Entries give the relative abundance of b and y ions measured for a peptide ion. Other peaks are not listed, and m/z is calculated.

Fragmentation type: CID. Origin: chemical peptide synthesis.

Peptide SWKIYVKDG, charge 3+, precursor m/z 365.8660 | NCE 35
191.066	0.02 [y(2)]
209.618	0.02 [y(4)^2]
258.152	0.02 [b(4)^2]
274.119	0.26 [b(2)]
291.150	0.22 [y(5)^2]
319.161	0.20 [y(3)]
339.684	0.09 [b(5)^2]
347.692	0.10 [y(6)^2]
389.218	0.01 [b(6)^2]
402.214	0.08 [b(3)]
411.740	1.00 [y(7)^2]
418.230	0.46 [y(4)]
453.266	0.02 [b(7)^2]
504.779	0.81 [y(8)^2]
510.779	0.06 [b(8)^2]
515.298	0.15 [b(4)]
581.293	0.28 [y(5)]
678.361	0.04 [b(5)]
694.377	0.11 [y(6)]

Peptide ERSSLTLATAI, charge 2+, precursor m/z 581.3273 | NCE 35
203.139	0.14 [y(2)]
286.151	0.04 [b(2)]
304.187	0.14 [y(3)]
375.224	0.14 [y(4)]
429.738	0.07 [b(8)^2]
480.261	0.43 [b(9)^2]
488.308	0.21 [y(5)]
515.780	1.00 [b(10)^2]
573.299	0.50 [b(5)]
674.347	0.11 [b(6)]
787.431	0.21 [b(7)]
858.468	0.43 [b(8)]
959.516	0.39 [b(9)]
1030.553	0.14 [b(10)]

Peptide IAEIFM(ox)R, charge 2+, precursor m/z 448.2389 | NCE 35
175.119	0.04 [y(1)]
185.128	0.39 [b(2)]
314.171	0.23 [b(3)]
322.154	0.07 [y(2)]
356.178	0.05 [y(5)^2]
391.697	0.03 [y(6)^2]
427.255	0.17 [b(4)]
469.223	0.48 [y(3)]
574.324	0.02 [b(5)]
582.307	0.38 [y(4)]
711.349	1.00 [y(5)]
721.359	0.02 [b(6)]
782.387	0.21 [y(6)]

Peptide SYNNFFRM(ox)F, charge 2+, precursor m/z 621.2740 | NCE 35
251.103	0.18 [b(2)]
313.122	0.39 [y(2)]
365.146	0.05 [b(3)]
439.205	0.02 [y(6)^2]
465.217	0.08 [b(7)^2]
469.223	1.00 [y(3)]
479.188	0.28 [b(4)]
496.226	0.45 [y(7)^2]
538.735	0.44 [b(8)^2]
577.758	0.09 [y(8)^2]
616.291	0.18 [y(4)]
626.257	0.04 [b(5)]
763.360	0.58 [y(5)]
773.325	0.15 [b(6)]
877.403	0.44 [y(6)]
929.426	0.45 [b(7)]
991.445	0.73 [y(7)]
1076.462	0.07 [b(8)]

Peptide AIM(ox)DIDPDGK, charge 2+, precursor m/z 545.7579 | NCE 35
185.128	0.07 [b(2)]
204.134	0.06 [y(2)]
332.164	0.12 [b(3)]
416.214	0.46 [y(4)]
447.191	0.11 [b(4)]
453.697	1.00 [y(8)^2]
510.239	0.06 [y(9)^2]
531.241	0.41 [y(5)]
560.275	0.19 [b(5)]
644.325	0.11 [y(6)]
675.302	0.33 [b(6)]
759.352	0.37 [y(7)]
887.382	0.06 [b(8)]
906.387	0.63 [y(8)]
944.403	0.01 [b(9)]

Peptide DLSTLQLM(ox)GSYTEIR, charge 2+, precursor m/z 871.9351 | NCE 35
288.203	0.14 [y(2)]
413.209	0.04 [y(7)^2]
417.246	0.16 [y(3)]
518.293	0.36 [y(4)]
530.282	0.01 [b(5)]
543.268	0.02 [y(9)^2]
658.341	0.16 [b(6)]
681.357	0.49 [y(5)]
714.364	0.01 [y(12)^2]
757.880	0.04 [y(13)^2]
768.389	0.27 [y(6)]
771.425	0.19 [b(7)]
814.422	0.06 [y(14)^2]
825.410	1.00 [y(7)]
918.460	0.28 [b(8)]
972.445	0.69 [y(8)]
975.482	0.08 [b(9)]
1062.514	0.18 [b(10)]
1085.530	0.72 [y(9)]
1213.588	0.04 [y(10)]
1225.577	0.17 [b(11)]
1326.625	0.12 [b(12)]
1455.667	0.12 [b(13)]
1568.751	0.20 [b(14)]

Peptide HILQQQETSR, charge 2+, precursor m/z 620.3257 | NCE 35
251.150	0.36 [b(2)]
262.151	0.02 [y(2)]
363.199	0.08 [y(3)]
364.234	0.06 [b(3)]
439.230	0.01 [b(7)^2]
492.293	0.12 [b(4)]
551.796	0.05 [y(9)^2]
748.410	0.19 [b(6)]
876.417	0.29 [y(7)]
877.453	0.15 [b(7)]
978.500	0.02 [b(8)]
989.501	1.00 [y(8)]
1065.532	0.01 [b(9)]
1102.585	0.15 [y(9)]

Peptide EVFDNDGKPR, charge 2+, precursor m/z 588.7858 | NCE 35
175.119	0.04 [y(1)]
229.118	0.06 [b(2)]
272.172	0.45 [y(2)]
343.683	0.17 [y(6)^2]
376.187	0.03 [b(3)]
400.267	0.03 [y(3)]
401.196	0.09 [y(7)^2]
457.288	0.36 [y(4)]
474.730	1.00 [y(8)^2]
491.214	0.08 [b(4)]
524.265	0.16 [y(9)^2]
572.315	0.12 [y(5)]
605.257	0.01 [b(5)]
686.358	0.27 [y(6)]
720.284	0.08 [b(6)]
777.305	0.01 [b(7)]
801.385	0.22 [y(7)]
905.400	0.07 [b(8)]
948.453	0.38 [y(8)]
1002.453	0.05 [b(9)]
1047.522	0.03 [y(9)]

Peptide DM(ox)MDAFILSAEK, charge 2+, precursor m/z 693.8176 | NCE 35
263.070	0.35 [b(2)]
276.155	0.04 [y(2)]
347.193	0.14 [y(3)]
394.110	0.12 [b(3)]
434.225	0.88 [y(4)]
509.137	0.20 [b(4)]
547.309	0.66 [y(5)]
562.786	0.03 [y(10)^2]
580.174	0.32 [b(5)]
636.304	0.07 [y(11)^2]
660.393	0.54 [y(6)]
727.243	0.27 [b(6)]
807.461	0.69 [y(7)]
840.327	0.39 [b(7)]
878.498	0.42 [y(8)]
953.411	0.56 [b(8)]
993.525	0.65 [y(9)]
1040.443	0.12 [b(9)]
1111.480	0.03 [b(10)]
1124.566	1.00 [y(10)]
1240.522	0.08 [b(11)]

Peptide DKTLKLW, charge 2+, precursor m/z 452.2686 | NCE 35
205.097	0.36 [y(1)]
229.634	0.04 [b(4)^2]
244.129	0.26 [b(2)]
318.181	0.21 [y(2)]
345.177	0.11 [b(3)]
350.224	0.03 [b(6)^2]
394.755	0.82 [y(6)^2]
446.276	0.05 [y(3)]
458.261	0.05 [b(4)]
559.360	0.38 [y(4)]
586.356	0.13 [b(5)]
660.408	1.00 [y(5)]
699.440	0.33 [b(6)]

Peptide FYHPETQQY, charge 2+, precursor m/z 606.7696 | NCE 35
182.081	0.07 [y(1)]
310.140	0.12 [y(2)]
311.139	0.02 [b(2)]
438.198	0.03 [y(3)]
448.198	0.17 [b(3)]
452.203	0.12 [b(7)^2]
516.233	1.00 [b(8)^2]
539.246	0.04 [y(4)]
674.293	0.08 [b(5)]
765.341	0.13 [y(6)]
775.341	0.09 [b(6)]
902.400	0.03 [y(7)]
903.400	0.37 [b(7)]
1031.458	0.35 [b(8)]

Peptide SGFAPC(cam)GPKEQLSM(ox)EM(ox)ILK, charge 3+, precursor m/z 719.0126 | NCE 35
292.129	0.07 [b(3)]
363.166	0.07 [b(4)]
498.759	0.02 [y(8)^2]
580.264	0.02 [b(11)^2]
620.250	0.02 [b(6)]
627.309	0.01 [y(10)^2]
636.806	0.06 [b(12)^2]
649.359	0.02 [y(5)]
680.322	0.03 [b(13)^2]
739.883	0.03 [y(12)^2]
768.394	0.05 [y(13)^2]
796.394	0.02 [y(6)]
818.361	0.01 [b(15)^2]
848.409	0.03 [y(14)^2]
883.426	0.09 [y(7)]
891.878	0.01 [b(16)^2]
896.936	1.00 [y(15)^2]
932.454	0.19 [y(16)^2]
948.420	0.03 [b(17)^2]
996.510	0.03 [y(8)]
1004.962	0.07 [b(18)^2]
1005.989	0.03 [y(17)^2]

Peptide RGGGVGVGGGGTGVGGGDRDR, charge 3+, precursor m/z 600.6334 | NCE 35
175.119	0.07 [y(1)]
223.627	0.26 [y(3)^2]
290.146	0.03 [y(2)]
338.162	0.02 [y(6)^2]
349.191	0.02 [b(9)^2]
366.673	0.05 [y(7)^2]
377.701	0.02 [b(10)^2]
406.212	0.01 [b(11)^2]
416.207	0.02 [y(8)^2]
427.241	0.03 [b(5)]
444.718	0.04 [y(9)^2]
456.736	0.01 [b(12)^2]
484.263	0.07 [b(6)]
485.247	0.04 [b(13)^2]
495.242	0.02 [y(10)^2]
523.752	0.03 [y(11)^2]
552.263	0.02 [y(12)^2]
563.292	0.01 [b(15)^2]
580.774	0.12 [y(13)^2]
583.331	0.13 [b(7)]
591.802	0.05 [b(16)^2]
609.284	0.02 [y(14)^2]
640.353	0.05 [b(8)]
658.819	0.06 [y(15)^2]
687.329	0.04 [y(16)^2]
697.374	0.06 [b(9)]
732.338	0.03 [y(7)]
754.395	0.04 [b(10)]
755.877	0.05 [b(19)^2]
765.374	0.09 [y(18)^2]
793.885	0.05 [y(19)^2]
811.417	0.05 [b(11)]
813.391	1.00 [b(20)^2]
822.396	0.40 [y(20)^2]
912.465	0.04 [b(12)]
969.486	0.11 [b(13)]
1068.554	0.03 [b(14)]
1125.576	0.02 [b(15)]
1354.646	0.14 [b(18)]

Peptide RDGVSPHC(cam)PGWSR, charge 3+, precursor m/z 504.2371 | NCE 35
175.119	0.02 [y(1)]
262.151	0.04 [y(2)]
272.135	0.02 [b(2)]
301.656	0.07 [y(5)^2]
375.188	0.42 [b(7)^2]
381.671	0.13 [y(6)^2]
428.225	0.04 [b(4)]
448.230	0.04 [y(3)]
450.201	0.04 [y(7)^2]
455.203	0.57 [b(8)^2]
498.727	0.23 [y(8)^2]
515.257	0.11 [b(5)]
532.241	0.02 [b(10)^2]
542.243	0.01 [y(9)^2]
602.305	1.00 [y(5)]
612.310	0.05 [b(6)]
620.288	0.04 [y(11)^2]
625.280	0.02 [b(11)^2]
668.796	0.02 [b(12)^2]
677.802	0.02 [y(12)^2]
749.369	0.15 [b(7)]
762.335	0.31 [y(6)]
899.394	0.01 [y(7)]
909.400	0.02 [b(8)]